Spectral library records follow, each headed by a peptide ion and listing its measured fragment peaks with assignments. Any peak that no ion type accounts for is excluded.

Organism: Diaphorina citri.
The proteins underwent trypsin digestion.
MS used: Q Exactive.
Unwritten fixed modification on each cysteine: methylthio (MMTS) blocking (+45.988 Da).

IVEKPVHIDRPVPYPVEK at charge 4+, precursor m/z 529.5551
147.113 / 252 "y1"
185.165 / 679 "a2"
213.159 / 174 "b2"
258.144 / 459 "y2-H2O"
276.154 / 256 "y2"
326.170 / 152 "internal-PVE"
472.276 / 385 "y4"
549.304 / 147 "y14^3"
549.640 / 170 "y14^3 13C"
656.865 / 118 "y11^2"
668.044 / 169 "y17^3"
725.398 / 219 "y12^2"
725.895 / 241 "y12^2 13C"
732.391 / 125 "y6"
765.928 / 124 "y13-H2O^2"
823.456 / 605 "y14^2"
823.956 / 999 "y14^2 13C"
Assignment confidence: firm, 99%

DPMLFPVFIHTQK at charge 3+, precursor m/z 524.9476
110.071 / 242 "immonium H"
120.081 / 999 "immonium F"
129.102 / 485 "y1-H2O"
130.086 / 147 "y1-NH3"
147.112 / 173 "y1"
169.133 / 488 "internal-PV-CO"
185.092 / 450 "a2"
195.076 / 81 "b2-H2O"
197.129 / 266 "internal-PV"
201.105 / 85 "internal-PM-CO"
213.087 / 291 "b2"
217.137 / 338 "internal-ML-CO"
229.101 / 109 "internal-PM"
233.165 / 138 "internal-LF-CO"
245.130 / 271 "internal-ML"
261.159 / 138 "internal-LF"
344.127 / 295 "b3"
344.197 / 172 "internal-FPV"
376.219 / 213 "y3"
457.213 / 118 "b4"
485.280 / 329 "y8^2"
495.268 / 236 "y4-H2O"
513.278 / 180 "y4"
558.810 / 74 "y9^2"
755.418 / 105 "y6-H2O"
773.432 / 485 "y6"
872.500 / 132 "y7"
969.549 / 208 "y8"
Assignment confidence: firm, 99%

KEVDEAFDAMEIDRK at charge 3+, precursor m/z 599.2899
129.102 / 509 "y1-H2O"
245.077 / 196 "internal-DE"
263.101 / 235 "internal-FD"
266.166 / 109 "y4^2"
301.144 / 92 "b5^2"
303.214 / 322 "y2"
321.684 / 126 "y5-H2O^2"
344.146 / 160 "internal-EVD"
418.240 / 316 "y3"
431.723 / 127 "y7^2"
472.240 / 235 "b4"
531.324 / 444 "y4"
584.266 / 137 "b5-NH3"
601.279 / 203 "b5"
642.354 / 177 "y5-H2O"
660.370 / 999 "y5"
672.316 / 534 "b6"
791.410 / 434 "y6"
862.451 / 500 "y7"
934.411 / 367 "b8"
977.477 / 487 "y8"
1005.451 / 276 "b9"
1124.542 / 193 "y9"
Assignment confidence: firm, 99%

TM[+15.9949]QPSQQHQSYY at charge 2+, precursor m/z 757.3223
110.071 / 132 "immonium H"
136.076 / 278 "immonium Y"
182.081 / 155 "y1"
185.092 / 155 "b2-CH4SO"
249.090 / 999 "b2"
276.101 / 86 "internal-M[+15.9949]Q"
313.150 / 381 "b3-CH4SO"
345.144 / 115 "y2"
377.149 / 314 "b3"
441.209 / 72 "internal-QPSQ"
689.302 / 111 "b6"
697.287 / 208 "y5"
706.324 / 250 "internal-PSQQHQ"
817.357 / 108 "b7"
825.344 / 83 "y6"
1040.447 / 82 "y8"
1120.456 / 83 "y9-NH3"
1137.492 / 529 "y9"
1248.528 / 174 "y10-NH3"
Assignment confidence: firm, 99%